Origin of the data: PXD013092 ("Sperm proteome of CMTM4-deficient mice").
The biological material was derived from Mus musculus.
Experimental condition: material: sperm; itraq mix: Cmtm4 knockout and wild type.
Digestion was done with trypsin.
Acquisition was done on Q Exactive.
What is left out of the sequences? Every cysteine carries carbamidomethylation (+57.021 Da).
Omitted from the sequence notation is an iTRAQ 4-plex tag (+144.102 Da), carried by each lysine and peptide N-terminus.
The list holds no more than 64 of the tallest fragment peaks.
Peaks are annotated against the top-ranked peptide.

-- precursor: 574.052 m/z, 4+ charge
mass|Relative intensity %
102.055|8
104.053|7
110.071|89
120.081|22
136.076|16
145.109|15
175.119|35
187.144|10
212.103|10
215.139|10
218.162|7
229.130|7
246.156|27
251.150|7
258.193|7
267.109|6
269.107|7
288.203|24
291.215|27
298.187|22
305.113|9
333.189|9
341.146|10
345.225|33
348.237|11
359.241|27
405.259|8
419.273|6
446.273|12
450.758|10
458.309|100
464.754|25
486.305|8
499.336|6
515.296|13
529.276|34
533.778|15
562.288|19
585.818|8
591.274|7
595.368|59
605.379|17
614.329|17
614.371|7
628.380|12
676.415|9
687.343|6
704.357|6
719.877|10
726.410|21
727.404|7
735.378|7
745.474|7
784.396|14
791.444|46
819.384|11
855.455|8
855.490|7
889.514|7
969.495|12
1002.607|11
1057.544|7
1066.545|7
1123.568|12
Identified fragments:
ion	m/z
y_1 +R	175.119
y_3 +VA	345.225
y_5 +HL	595.368
y_5++	298.187
y_6 +M	726.410
y_7 +E	855.455
y_8 +N	969.495
y_9 +P	1066.545
y_9++	533.778
y_10 +G	1123.568
y_10++	562.288
b_1 +T	246.156
b_2 +I	359.241
b_3 +V	458.309
b_4 +F	605.379
b_5 +A	676.415
b_6 +D	791.444
b_7++ +H	464.754
b_8 +E	1057.544
b_8++	529.276
b_9++ +L	585.818
b_10++ +G	614.329
b_12++ +PN	719.877
b_13++ +E	784.396
y_2-NH3	229.130
a_1	218.162
int PN	212.103
int HL	251.150
int HE	267.109
int MH	269.107
int PNE	341.146
E immonium	102.055
M immonium	104.053
H immonium	110.071
F immonium	120.081
cleaved tag	145.109
Proposed peptide: TIVFADHELGPNEMHLVAR
Assignment confidence: very high, 99%
PTMs: only the fixed ones | Chemical formula: C99[13C]3H161N28[15N]O29S | Calculated mass: 2292.1807 Da | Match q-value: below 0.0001 | From protein: Fibrous sheath-interacting protein 2 (Fsip2, A2ARZ3) | Residues: 3447-3465 | Species: Mus musculus | Observed mass: 2292.179 Da